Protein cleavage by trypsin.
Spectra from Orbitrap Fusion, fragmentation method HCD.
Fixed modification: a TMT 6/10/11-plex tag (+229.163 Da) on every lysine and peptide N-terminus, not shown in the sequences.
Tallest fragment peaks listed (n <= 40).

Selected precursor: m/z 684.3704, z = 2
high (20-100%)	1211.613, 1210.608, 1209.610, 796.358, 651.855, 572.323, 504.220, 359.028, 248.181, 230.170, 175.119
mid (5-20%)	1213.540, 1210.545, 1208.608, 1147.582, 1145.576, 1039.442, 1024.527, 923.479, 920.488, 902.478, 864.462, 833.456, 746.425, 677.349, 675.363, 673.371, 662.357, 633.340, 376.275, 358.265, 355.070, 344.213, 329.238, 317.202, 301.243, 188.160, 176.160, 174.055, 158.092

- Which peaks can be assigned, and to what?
  175.119 [y1], 923.479 [y9], 1024.527 [y10], 344.213 [b1], 633.340 [b4], 746.425 [b5], 833.456 [b6], 920.488 [b7], 158.092 [y1-NH3], 902.478 [b7-H2O], 675.363 [parent-H2O(2+)], 230.170 [intact tag]

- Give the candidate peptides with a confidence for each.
  NTSTLSSVSSR, secure